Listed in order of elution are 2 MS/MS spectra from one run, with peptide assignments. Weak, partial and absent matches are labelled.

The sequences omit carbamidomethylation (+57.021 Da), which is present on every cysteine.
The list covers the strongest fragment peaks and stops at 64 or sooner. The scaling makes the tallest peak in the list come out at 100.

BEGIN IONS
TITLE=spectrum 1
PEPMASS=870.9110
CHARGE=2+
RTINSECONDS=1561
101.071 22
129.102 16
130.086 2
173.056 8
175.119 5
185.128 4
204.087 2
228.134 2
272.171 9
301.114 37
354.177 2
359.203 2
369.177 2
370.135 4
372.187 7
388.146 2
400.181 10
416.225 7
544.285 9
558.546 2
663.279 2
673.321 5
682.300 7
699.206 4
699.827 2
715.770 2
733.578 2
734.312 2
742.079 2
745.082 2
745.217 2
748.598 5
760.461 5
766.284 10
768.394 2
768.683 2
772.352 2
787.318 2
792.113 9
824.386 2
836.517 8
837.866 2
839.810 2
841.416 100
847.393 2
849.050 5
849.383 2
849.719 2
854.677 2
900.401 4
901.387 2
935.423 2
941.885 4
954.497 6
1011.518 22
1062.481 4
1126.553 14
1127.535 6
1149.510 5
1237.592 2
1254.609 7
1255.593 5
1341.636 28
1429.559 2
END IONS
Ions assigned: nothing assigned
ID: none found
Neutral mass: 1739.807 Da

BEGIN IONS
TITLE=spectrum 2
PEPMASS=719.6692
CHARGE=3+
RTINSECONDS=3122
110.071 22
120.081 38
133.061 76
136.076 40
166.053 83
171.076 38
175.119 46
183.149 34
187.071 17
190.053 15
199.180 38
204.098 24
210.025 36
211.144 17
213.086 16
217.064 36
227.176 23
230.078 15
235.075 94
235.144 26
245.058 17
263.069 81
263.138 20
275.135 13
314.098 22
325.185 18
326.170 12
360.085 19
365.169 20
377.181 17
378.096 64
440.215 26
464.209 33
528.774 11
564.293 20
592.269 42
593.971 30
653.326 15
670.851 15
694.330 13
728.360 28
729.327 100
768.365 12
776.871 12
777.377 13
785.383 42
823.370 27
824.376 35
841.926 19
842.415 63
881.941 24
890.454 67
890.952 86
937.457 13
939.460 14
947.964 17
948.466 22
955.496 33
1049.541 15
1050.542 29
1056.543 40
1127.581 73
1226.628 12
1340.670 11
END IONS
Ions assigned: nothing assigned
ID: not identified
Neutral mass: 2155.986 Da

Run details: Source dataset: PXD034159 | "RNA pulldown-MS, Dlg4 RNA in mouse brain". This one is from Mus musculus. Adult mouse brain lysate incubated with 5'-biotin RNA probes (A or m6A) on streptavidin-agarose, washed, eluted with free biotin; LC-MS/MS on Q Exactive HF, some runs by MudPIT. The sample: material: brain lysate; extract: RNA pulldown eluate (biotin elution). Digestion protease: trypsin. Recorded on Q Exactive HF.